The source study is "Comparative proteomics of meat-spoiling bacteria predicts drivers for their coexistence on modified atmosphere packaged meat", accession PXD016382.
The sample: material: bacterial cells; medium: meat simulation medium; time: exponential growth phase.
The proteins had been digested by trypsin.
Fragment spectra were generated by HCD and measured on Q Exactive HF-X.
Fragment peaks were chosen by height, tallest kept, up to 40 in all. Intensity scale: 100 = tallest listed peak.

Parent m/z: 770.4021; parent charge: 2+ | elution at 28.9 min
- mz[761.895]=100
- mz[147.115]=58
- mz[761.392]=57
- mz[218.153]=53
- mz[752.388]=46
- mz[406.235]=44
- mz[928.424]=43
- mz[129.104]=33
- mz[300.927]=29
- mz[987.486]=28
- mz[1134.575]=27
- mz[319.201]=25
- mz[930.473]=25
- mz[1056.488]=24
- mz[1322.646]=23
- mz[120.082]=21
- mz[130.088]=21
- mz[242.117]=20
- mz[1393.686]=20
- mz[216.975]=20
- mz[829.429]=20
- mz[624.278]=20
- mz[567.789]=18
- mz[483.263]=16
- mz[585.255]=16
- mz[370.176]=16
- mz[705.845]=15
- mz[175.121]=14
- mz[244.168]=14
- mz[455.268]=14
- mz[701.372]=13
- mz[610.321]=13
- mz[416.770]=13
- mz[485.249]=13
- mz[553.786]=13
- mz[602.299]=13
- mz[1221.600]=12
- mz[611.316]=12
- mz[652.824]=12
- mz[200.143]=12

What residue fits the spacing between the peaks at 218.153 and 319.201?
The peaks are 101.048 apart, matching threonine (T) with residue mass 101.048.

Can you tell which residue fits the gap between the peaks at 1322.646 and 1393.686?
Here the gap is 71.040, a match for alanine (A) with its residue mass of 71.037.

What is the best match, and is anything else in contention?
RELSSQQTGFSTAK, 0.99

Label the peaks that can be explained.
120.082 -> imm. F; 129.104 -> y1-H2O; 130.088 -> y1-NH3; 147.115 -> y1; 200.143 -> y2-H2O; 218.153 -> y2; 319.201 -> y3; 406.235 -> y4; 485.249 -> b9-H2O++; 567.789 -> b10++; 602.299 -> b11-H2O++; 610.321 -> y6; 652.824 -> b12-H2O++; 701.372 -> b6; 761.392 -> precursor-H2O++; 761.895 -> precursor-NH3++; 829.429 -> b7; 930.473 -> b8; 987.486 -> b9; 1134.575 -> b10; 1221.600 -> b11; 1322.646 -> b12; 1393.686 -> b13

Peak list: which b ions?
b6, b7, b8, b9, b10, b11, b12 and b13.

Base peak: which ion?
mz=761.895; ion=precursor-NH3++; description=the whole peptide after loss of ammonia